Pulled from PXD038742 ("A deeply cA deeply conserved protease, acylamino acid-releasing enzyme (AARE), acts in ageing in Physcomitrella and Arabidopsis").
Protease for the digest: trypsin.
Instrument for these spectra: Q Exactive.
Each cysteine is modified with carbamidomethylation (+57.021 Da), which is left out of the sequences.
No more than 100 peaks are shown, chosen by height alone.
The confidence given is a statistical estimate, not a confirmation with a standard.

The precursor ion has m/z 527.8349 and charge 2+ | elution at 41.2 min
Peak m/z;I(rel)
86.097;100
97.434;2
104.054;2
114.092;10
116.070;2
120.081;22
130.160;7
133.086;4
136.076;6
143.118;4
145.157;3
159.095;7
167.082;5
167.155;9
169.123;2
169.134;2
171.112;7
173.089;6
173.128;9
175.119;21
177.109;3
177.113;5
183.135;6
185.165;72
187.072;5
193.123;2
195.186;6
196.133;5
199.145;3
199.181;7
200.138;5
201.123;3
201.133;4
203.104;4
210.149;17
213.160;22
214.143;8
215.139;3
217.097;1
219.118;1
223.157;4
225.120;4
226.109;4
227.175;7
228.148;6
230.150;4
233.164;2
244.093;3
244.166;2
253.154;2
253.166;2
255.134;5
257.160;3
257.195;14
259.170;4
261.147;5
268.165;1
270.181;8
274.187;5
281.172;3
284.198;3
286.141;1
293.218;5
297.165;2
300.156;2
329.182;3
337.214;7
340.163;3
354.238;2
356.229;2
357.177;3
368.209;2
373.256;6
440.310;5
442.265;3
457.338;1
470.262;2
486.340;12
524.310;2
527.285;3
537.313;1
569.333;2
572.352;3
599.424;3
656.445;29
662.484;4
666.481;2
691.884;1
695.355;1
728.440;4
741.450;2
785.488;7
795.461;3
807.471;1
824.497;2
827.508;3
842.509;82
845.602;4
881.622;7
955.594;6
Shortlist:
* VLGEGLLVVR - 99%
Mods: none; Monoisotopic mass: 1053.6546 Da; Share of listed intensity explained: 58%; Bonds covered: 9 of 9; Protein match: Peptidyl-prolyl cis-trans isomerase (LOC112288198, A9THM2); Residues: 161-170
Fragment matches: immonium L/I (86.10), y8 (842.51), a2 (185.17), y6 (656.45), b2 (213.16), y1 (175.12), y4 (486.34), b3 (270.18), int. LL (227.18), int. LG (171.11), int. LL-CO (199.18), y7 (785.49), y3 (373.26), y9 (955.59), y2 (274.19), int. GE (187.07), int. LG-CO (143.12), int. VV (199.15), y5 (599.42), int. LGEG (357.18), int. GLL (284.20), y2-NH3 (257.16), int. GEG (244.09), int. LGE (300.16), y8-H2O (824.50), b6 (569.33), y3-NH3 (356.23)